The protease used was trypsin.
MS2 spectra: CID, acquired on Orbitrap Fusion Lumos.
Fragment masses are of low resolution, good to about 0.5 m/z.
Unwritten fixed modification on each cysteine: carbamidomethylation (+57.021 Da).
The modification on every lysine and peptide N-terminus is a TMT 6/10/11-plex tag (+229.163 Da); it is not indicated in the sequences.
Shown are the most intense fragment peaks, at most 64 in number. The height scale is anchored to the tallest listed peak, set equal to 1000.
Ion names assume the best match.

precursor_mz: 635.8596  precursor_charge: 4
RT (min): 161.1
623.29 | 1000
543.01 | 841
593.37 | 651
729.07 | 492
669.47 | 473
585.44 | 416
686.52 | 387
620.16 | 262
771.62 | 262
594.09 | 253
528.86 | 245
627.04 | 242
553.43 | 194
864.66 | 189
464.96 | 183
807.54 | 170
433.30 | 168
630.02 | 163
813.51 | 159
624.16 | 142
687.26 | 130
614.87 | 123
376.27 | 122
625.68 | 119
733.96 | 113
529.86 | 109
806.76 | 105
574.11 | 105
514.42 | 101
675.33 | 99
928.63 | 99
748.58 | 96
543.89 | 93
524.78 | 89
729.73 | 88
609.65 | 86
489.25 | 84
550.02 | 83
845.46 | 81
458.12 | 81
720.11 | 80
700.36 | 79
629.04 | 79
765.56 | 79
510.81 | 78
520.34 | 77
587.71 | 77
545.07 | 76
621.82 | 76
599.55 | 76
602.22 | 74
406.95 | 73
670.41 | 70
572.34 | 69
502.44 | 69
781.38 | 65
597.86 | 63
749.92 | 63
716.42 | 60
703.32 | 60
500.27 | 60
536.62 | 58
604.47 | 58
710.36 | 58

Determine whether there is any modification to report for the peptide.
No, none.

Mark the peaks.
  376.27 y1
  433.30 y2
  669.47 y4
  464.96 y6++
  543.01 y8++
  593.37 y9++
  686.52 y11++
  771.62 y13++
  864.66 y15++
  572.34 b4
  813.51 b6
  585.44 b10++
  629.04 b11++
  729.07 b13++
  748.58 b14-H2O++
  514.42 y7++ or y3-H2O
  928.63 y6 or y16++
  670.41 y4 13C

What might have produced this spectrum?
AVATLQGEGLSVTGVVCHVGK
Assignment confidence: 99%